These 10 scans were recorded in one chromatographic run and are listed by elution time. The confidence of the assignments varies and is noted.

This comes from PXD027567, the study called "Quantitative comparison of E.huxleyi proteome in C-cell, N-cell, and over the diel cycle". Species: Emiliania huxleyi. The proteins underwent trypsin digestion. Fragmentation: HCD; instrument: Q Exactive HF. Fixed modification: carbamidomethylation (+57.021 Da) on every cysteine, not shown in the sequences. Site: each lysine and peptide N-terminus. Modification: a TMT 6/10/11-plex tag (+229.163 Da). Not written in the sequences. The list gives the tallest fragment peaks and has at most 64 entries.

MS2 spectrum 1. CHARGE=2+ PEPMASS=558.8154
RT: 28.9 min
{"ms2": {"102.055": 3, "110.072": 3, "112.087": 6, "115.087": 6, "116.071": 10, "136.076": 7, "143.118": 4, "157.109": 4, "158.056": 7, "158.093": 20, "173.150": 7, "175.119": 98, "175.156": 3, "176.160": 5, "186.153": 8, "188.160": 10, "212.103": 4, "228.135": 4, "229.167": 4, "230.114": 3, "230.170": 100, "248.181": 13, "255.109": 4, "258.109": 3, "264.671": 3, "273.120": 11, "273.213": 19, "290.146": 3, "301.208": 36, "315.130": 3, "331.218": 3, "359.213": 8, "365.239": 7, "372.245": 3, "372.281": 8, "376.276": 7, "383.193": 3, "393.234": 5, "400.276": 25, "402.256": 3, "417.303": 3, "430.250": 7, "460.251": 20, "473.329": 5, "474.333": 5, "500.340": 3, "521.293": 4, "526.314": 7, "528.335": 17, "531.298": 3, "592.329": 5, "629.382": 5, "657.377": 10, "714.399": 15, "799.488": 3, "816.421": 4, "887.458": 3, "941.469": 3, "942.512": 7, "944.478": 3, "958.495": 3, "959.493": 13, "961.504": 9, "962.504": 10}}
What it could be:
  AVQEGIDR [90%]
Mods: only the fixed ones | Share of listed intensity explained: 66% | Bonds covered: 7 of 7 | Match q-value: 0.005 | Neutral mass: 1115.616 Da | Residues the ladder does not order: none
Matched peaks: 175.12 is y1, 290.15 is y2, 460.25 is y4, 816.42 is y7, 301.21 is b1, 400.28 is b2, 528.34 is b3, 657.38 is b4, 714.40 is b5, 942.51 is b7, 157.11 is y1-H2O, 158.09 is y1-NH3, 273.12 is y2-NH3, 273.21 is a1, 372.28 is a2, 500.34 is a3, 629.38 is a4, 228.14 is internal VQ, 230.11 is internal QE-CO, 258.11 is internal QE, 315.13 is internal QEG, 102.06 is imm(E), 112.09 is imm(R-NH3), 230.17 is intact tag

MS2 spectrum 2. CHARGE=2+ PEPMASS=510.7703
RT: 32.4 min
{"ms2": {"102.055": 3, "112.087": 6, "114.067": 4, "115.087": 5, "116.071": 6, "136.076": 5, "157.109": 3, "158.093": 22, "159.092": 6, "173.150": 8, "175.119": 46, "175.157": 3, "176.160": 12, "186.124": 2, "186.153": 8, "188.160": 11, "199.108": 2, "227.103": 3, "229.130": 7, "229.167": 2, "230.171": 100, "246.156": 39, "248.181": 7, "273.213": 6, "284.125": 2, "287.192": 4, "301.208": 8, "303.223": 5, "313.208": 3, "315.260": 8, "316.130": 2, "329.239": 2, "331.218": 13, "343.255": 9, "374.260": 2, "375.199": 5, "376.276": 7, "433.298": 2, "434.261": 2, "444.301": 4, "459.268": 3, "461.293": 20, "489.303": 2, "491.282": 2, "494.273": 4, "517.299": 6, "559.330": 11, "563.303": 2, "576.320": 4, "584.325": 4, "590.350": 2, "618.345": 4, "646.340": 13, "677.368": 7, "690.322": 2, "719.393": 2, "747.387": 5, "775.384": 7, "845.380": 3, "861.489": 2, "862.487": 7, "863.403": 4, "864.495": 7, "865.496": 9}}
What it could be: not identified
Neutral mass: 1019.526 Da

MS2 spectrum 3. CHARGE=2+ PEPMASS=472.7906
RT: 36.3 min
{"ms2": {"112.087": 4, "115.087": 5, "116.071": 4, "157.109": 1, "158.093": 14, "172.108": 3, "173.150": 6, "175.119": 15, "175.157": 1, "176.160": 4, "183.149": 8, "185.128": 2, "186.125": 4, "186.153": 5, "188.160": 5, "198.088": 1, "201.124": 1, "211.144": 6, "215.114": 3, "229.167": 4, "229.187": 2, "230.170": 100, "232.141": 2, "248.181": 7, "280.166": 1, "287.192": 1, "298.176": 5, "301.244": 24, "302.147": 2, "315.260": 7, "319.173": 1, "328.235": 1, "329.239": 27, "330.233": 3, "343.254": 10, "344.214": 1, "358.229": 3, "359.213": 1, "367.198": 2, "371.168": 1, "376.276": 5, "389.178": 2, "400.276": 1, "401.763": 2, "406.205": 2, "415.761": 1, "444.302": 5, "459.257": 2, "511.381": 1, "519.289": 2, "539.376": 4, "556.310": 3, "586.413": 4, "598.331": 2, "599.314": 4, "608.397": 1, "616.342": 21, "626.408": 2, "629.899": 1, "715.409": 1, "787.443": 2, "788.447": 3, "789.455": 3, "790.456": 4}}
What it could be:
  VPLSSGR [95%]
Mods: only the fixed ones | Share of listed intensity explained: 64% | Bonds covered: 6 of 6 | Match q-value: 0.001 | Neutral mass: 943.567 Da | Residues the ladder does not order: none
Matched peaks: 175.12 is y1, 232.14 is y2, 319.17 is y3, 406.21 is y4, 519.29 is y5, 616.34 is y6, 329.24 is b1, 539.38 is b3, 626.41 is b4, 157.11 is y1-H2O, 158.09 is y1-NH3, 215.11 is y2-NH3, 302.15 is y3-NH3, 389.18 is y4-NH3, 598.33 is y6-H2O, 599.31 is y6-NH3, 608.40 is b4-H2O, 301.24 is a1, 511.38 is a3, 280.17 is internal PLS-H2O, 298.18 is internal PLS, 112.09 is imm(R-NH3), 230.17 is intact tag

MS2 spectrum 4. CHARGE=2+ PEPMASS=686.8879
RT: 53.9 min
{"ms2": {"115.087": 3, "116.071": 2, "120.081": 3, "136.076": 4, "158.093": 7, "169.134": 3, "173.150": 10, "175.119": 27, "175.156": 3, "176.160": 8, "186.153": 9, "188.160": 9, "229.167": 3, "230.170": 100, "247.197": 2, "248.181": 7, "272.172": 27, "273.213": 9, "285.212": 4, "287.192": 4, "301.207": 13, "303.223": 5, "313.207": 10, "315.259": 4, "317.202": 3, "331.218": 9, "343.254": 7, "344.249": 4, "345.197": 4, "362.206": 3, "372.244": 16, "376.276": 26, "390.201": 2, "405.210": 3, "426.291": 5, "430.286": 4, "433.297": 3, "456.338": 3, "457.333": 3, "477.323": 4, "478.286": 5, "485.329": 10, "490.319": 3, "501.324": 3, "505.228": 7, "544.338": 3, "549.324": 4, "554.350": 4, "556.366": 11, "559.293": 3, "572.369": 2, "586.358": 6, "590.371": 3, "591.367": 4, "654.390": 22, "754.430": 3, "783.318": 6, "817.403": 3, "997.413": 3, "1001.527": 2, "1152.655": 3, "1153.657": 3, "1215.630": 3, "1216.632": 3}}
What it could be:
  AAIAPVSETER [70%]
Neutral mass: 1371.761 Da
Matched peaks: 175.12 is y1, 405.21 is y3, 817.40 is y7, 1001.53 is y9, 301.21 is b1, 372.24 is b2, 485.33 is b3, 556.37 is b4, 158.09 is y1-NH3, 273.21 is a1, 344.25 is a2, 457.33 is a3, 230.17 is intact tag

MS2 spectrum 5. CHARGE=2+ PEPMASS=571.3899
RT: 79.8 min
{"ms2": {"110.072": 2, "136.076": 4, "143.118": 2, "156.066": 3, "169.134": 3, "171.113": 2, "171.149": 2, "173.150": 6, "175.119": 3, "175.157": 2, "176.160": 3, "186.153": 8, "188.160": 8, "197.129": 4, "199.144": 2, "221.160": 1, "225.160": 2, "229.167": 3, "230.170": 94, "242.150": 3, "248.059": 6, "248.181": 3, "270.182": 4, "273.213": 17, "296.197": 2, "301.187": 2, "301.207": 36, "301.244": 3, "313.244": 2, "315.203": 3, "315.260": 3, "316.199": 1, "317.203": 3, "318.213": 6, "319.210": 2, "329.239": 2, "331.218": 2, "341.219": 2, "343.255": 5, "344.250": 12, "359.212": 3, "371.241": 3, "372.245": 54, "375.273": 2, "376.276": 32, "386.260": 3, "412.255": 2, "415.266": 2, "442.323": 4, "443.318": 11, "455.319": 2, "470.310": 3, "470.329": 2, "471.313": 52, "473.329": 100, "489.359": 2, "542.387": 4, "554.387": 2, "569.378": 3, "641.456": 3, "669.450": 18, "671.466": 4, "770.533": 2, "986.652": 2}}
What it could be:
  AAVVVPK [45%]
Neutral mass: 1140.765 Da
Matched peaks: 376.28 is y1, 473.33 is y2, 671.47 is y4, 770.53 is y5, 301.21 is b1, 372.25 is b2, 471.31 is b3, 669.45 is b5, 455.32 is y2-H2O, 554.39 is y3-H2O, 273.21 is a1, 344.25 is a2, 443.32 is a3, 641.46 is a5, 143.12 is internal AV-CO, 169.13 is internal VP-CO, 171.11 is internal AV, 171.15 is internal VV-CO, 197.13 is internal VP, 199.14 is internal VV, 270.18 is internal AVV, 296.20 is internal VVP, 230.17 is intact tag

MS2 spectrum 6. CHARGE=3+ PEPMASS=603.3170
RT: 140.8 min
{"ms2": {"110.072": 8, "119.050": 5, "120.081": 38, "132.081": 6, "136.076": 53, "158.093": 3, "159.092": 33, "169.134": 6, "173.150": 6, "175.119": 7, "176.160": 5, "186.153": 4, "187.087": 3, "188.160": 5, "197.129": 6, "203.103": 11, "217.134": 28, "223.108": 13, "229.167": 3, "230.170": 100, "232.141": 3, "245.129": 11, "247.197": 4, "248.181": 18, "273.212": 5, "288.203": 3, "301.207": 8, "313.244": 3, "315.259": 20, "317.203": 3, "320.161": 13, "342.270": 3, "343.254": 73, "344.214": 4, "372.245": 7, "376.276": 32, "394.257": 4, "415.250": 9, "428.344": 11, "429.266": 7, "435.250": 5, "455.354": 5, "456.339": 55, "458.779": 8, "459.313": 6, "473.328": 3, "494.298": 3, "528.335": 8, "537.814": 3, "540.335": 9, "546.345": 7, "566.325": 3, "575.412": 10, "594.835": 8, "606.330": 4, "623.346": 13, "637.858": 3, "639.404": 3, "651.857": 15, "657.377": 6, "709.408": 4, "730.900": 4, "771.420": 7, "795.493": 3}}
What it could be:
  AKEEASGGGGWPFG [98%]
Mods: only the fixed ones | Share of listed intensity explained: 34% | Bonds covered: 11 of 13 | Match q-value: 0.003 | Neutral mass: 1806.929 Da | Residues the ladder does not order: K2-E3, F13-G14
Matched peaks: 223.11 is y2, 320.16 is y3, 301.21 is b1, 394.26 is b3²⁺, 458.78 is b4²⁺, 494.30 is b5²⁺, 537.81 is b6²⁺, 566.33 is b7²⁺, 594.84 is b8²⁺, 623.35 is b9²⁺, 651.86 is b10²⁺, 273.21 is a1, 120.08 is imm(F), 159.09 is imm(W), 230.17 is intact tag

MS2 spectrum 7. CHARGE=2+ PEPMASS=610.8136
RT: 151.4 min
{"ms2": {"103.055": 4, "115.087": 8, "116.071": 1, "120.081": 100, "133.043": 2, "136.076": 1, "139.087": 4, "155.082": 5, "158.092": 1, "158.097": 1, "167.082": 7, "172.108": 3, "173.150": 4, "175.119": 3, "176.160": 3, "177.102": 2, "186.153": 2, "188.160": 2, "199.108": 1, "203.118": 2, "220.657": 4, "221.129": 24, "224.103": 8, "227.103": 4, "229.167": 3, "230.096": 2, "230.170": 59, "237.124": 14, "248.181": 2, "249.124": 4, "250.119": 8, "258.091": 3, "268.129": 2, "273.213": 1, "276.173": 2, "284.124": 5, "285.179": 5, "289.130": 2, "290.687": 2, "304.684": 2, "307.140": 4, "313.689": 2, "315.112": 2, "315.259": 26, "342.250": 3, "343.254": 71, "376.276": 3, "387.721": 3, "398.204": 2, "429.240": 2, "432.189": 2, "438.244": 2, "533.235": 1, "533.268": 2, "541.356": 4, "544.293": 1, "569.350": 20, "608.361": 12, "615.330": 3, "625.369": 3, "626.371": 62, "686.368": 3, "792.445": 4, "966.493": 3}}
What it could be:
  IPEGPCTFA [40%]
Neutral mass: 1219.613 Da
Matched peaks: 237.12 is y2, 343.25 is b1, 569.35 is b3, 626.37 is b4, 608.36 is b4-H2O, 966.49 is b7-H2O, 315.26 is a1, 541.36 is a3, 155.08 is internal GP, 199.11 is internal PE-CO, 221.13 is internal TF-CO, 227.10 is internal PE, 230.10 is internal PC-CO, 249.12 is internal TF, 258.09 is internal PC, 284.12 is internal PEG, 315.11 is internal GPC, 120.08 is imm(F), 133.04 is imm(C(cam)), 230.17 is intact tag

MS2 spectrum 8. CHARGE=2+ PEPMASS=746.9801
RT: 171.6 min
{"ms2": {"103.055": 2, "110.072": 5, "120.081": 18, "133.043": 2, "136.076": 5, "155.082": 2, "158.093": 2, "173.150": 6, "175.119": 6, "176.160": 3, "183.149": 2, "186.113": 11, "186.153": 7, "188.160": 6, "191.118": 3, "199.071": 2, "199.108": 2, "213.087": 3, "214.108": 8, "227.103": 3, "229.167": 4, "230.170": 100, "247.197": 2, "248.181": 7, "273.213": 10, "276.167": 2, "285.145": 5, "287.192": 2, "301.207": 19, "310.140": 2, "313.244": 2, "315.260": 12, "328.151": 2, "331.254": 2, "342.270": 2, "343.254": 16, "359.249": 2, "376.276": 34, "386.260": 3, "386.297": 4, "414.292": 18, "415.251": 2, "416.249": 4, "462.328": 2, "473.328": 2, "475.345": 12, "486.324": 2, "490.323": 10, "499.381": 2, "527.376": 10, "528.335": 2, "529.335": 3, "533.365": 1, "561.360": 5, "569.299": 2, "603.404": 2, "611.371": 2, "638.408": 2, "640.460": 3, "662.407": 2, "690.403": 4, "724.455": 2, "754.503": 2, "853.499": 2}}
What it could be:
  ALLLNTYVK [95%]
Mods: only the fixed ones | Share of listed intensity explained: 53% | Bonds covered: 8 of 8 | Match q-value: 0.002 | Neutral mass: 1491.946 Da | Residues the ladder does not order: none
Matched peaks: 376.28 is y1, 475.35 is y2, 638.41 is y3, 853.50 is y5, 301.21 is b1, 414.29 is b2, 527.38 is b3, 640.46 is b4, 754.50 is b5, 359.25 is y1-NH3, 273.21 is a1, 386.30 is a2, 499.38 is a3, 136.08 is imm(Y), 230.17 is intact tag

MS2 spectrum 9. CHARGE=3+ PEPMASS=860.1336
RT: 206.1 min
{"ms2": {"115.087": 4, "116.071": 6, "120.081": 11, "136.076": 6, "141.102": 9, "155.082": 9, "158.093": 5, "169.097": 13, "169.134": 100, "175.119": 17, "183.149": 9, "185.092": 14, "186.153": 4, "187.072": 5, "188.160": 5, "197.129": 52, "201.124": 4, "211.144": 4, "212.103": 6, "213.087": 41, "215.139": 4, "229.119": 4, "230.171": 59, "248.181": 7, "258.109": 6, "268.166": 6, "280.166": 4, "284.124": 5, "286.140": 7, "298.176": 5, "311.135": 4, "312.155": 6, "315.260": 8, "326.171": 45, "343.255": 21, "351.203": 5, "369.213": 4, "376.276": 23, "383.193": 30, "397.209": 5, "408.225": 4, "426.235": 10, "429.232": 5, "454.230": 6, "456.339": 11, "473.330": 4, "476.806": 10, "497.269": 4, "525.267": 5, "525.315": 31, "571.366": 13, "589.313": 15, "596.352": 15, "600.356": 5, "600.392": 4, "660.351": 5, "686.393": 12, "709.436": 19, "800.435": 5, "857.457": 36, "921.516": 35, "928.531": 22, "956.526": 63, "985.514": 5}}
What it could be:
  LIDDNGVPVEGAALPDIAPAVM[Oxidation]R [98%]
Mods: oxidation on M22 | Share of listed intensity explained: 55% | Bonds covered: 11 of 22 | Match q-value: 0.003 | Neutral mass: 2577.379 Da | Residues the ladder does not order: P8-L14, P15-I17, P19-M22
Matched peaks: 175.12 is y1, 589.31 is y5, 660.35 is y6, 985.51 is y9, 343.26 is b1, 456.34 is b2, 571.37 is b3, 686.39 is b4, 800.44 is b5, 857.46 is b6, 956.53 is b7, 158.09 is y1-NH3, 525.32 is y5-CH4SO, 596.35 is y6-CH4SO, 709.44 is y7-CH4SO, 921.52 is y9-CH4SO, 315.26 is a1, 928.53 is a7, 258.11 is internal EGA, 268.17 is internal PAV, 286.14 is internal VEG, 326.17 is internal PVE, 383.19 is internal PVEG, 397.21 is internal ALPD, 454.23 is internal PVEGA, 525.27 is internal PVEGAA, 230.17 is intact tag

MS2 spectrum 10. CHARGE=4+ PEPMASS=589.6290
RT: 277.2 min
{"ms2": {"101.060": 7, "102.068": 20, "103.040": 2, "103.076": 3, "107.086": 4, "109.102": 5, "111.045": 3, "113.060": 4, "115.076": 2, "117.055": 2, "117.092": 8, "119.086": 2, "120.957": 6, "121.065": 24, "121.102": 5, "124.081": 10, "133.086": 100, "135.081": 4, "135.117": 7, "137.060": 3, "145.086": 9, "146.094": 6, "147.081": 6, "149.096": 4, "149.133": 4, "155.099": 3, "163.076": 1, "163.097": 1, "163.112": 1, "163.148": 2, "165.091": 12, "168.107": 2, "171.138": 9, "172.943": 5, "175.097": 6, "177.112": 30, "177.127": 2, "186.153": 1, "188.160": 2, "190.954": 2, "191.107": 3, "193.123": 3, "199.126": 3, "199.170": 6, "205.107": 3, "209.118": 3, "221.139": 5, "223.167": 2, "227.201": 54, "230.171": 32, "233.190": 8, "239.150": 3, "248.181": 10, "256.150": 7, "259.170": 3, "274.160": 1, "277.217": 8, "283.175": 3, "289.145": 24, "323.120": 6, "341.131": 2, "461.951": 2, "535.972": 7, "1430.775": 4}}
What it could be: not identified
Neutral mass: 2354.487 Da